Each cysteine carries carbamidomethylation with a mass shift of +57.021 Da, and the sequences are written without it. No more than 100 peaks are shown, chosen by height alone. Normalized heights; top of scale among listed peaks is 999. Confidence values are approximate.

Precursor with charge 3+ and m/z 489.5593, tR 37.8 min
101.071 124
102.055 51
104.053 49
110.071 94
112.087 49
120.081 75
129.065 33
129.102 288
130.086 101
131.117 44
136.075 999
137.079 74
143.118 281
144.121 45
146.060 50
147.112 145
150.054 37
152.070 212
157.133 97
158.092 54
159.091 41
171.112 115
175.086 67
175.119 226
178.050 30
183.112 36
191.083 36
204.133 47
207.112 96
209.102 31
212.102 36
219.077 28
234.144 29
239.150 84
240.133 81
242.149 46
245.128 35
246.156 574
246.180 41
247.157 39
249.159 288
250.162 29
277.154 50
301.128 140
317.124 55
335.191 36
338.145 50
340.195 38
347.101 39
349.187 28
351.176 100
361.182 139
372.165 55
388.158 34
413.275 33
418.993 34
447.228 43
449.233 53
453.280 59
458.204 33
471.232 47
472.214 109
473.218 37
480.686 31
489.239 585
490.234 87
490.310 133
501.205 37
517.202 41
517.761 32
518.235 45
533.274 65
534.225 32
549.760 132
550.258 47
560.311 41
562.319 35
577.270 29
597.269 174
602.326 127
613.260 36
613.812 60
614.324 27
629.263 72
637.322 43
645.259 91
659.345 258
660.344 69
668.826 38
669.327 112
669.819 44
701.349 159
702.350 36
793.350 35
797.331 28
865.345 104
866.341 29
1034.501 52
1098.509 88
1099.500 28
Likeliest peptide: YH[Oxidation]AEQYGLQDAR
P(correct): 60%
Alternative assignments: something else (40%)
Annotation:
mz,ion
101.071,immonium Q
102.055,immonium E
110.071,immonium H
112.087,immonium R-NH3
136.075,immonium Y
137.079,immonium Y M+1
158.092,y1-NH3
175.119,y1
246.156,y2
247.157,y2 M+1
317.124,b2
361.182,y3
388.158,b3
471.232,y4-H2O
472.214,y4-NH3
473.218,y4-NH3 M+1
517.202,b4
602.326,y5
645.259,b5
659.345,y6
660.344,y6 M+1
865.345,b7
866.341,b7 M+1

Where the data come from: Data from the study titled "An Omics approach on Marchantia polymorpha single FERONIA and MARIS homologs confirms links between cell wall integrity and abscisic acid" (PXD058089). This sample is of Marchantia polymorpha origin. Experimental condition: run type: fraction series; material: thallus with rhizoids; pooled conditions: Tak-1, Tak-2, Mpfer-1, Mpmri-1; extract: strong cation exchange fractionation; fraction: SCX fraction 8. The proteins underwent trypsin digestion. Run on Q Exactive Plus, fragmented with HCD.